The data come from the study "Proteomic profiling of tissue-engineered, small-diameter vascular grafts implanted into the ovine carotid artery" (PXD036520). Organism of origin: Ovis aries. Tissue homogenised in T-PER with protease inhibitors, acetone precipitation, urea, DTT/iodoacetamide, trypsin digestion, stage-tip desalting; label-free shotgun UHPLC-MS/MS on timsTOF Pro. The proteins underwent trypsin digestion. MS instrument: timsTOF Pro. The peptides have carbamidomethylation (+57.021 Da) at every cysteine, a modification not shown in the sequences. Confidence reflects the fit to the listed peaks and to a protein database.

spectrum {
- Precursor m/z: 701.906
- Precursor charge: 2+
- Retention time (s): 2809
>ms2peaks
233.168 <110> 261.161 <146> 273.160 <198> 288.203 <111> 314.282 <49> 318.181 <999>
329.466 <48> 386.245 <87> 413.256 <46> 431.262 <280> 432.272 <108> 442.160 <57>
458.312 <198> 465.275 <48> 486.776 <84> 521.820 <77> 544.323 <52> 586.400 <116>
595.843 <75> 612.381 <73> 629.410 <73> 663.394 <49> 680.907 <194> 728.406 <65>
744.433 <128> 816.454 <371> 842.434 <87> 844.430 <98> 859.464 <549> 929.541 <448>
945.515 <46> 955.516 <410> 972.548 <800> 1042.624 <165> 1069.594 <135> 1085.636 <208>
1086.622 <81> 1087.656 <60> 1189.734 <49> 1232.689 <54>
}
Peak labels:
b3	318.181
y8	972.548
y7	859.464
y8-NH3	955.516
b4	431.262
y9	1085.636
y4	458.312
internal-LF	261.161
y6	744.433
y2	288.203
y7-NH3	842.434
y8(2+)	486.776
y5-NH3	612.381
y5	629.410
y10	1232.689
b4-H2O	413.256
b8	945.515
Interpretation: GLFIIDDK[Carbamyl]GILR
Conf.: 90%
Alternative assignments: none in contention
Chemical formula: C64H107N17O18; Calculated monoisotopic mass: 1401.7980 Da; Cleavages seen: 8 of 11; Measured neutral mass: 1401.797 Da; Order not fixed by the main ion series: G1-L2, G9-I10, L11-R12